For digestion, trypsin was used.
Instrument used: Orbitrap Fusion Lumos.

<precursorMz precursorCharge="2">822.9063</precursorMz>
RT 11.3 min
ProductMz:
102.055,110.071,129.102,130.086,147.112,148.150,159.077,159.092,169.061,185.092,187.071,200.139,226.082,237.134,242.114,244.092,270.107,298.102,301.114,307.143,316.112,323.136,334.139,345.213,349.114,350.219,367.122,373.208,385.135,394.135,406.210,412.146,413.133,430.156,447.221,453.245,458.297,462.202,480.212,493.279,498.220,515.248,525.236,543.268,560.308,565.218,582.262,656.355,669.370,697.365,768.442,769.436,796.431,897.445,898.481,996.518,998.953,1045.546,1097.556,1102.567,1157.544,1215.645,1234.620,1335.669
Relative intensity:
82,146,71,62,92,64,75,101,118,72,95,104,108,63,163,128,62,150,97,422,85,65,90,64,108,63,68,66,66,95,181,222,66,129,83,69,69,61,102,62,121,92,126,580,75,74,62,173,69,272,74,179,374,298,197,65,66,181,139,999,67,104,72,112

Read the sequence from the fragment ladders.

Since the precursor at m/z 822.9063 has charge 2+, its neutral mass is 1643.798 Da.

y ladder as read from the C-terminus, with water plus a proton (19.018) as the base:
y1 147.112: +128.094 = K
y2 307.143: +160.031 = C(+57.02)
y3 406.210: +99.067 = V
y4 543.268: +137.058 = H
y5 656.355: +113.087 = L/I
y6 769.436: +113.081 = L/I
y7 898.481: +129.045 = E
y8 1045.546: +147.065 = F
y9 1102.567: +57.021 = G
y10 1215.645: +113.078 = L/I
Spacing between the final y ion and MH+: 429.16 = an open gap

The b series is read from the N-terminus and starts from a proton (1.007):
b? 187.071: +186.064 = a gap, perhaps W, or A + D, or E + G
b? 316.112: +129.041 = E
b? 430.156: +114.044 = N

Partial sequence: <186.064>ENLGFELLHVC(cam)K. Each L may be isoleucine.

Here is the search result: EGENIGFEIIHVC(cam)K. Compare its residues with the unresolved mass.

EG accounts for the 186.064 gap (calc. 186.064).
Whole peptide: calculated 1643.798 Da, measured 1643.798.

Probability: 99%
Ions assigned:
y1: 147.11
y2: 307.14
y3: 406.21
y4: 543.27
y5: 656.36
y6: 769.44
y7: 898.48
y8: 1045.55
y9: 1102.57
y10: 1215.65
b2: 187.07
b3: 316.11
b4: 430.16
y1-H2O: 129.10
y1-NH3: 130.09
b2-H2O: 169.06
b3-H2O: 298.10
b4-H2O: 412.15
b4-NH3: 413.13
a1: 102.06
a2: 159.08
int(EN-H2O): 226.08
int(HV): 237.13
int(EN): 244.09
int(GEN): 301.11
int(GFE): 334.14
int(IHV): 350.22
int(IGFE): 447.22
int(EIIH): 493.28
imm H: 110.07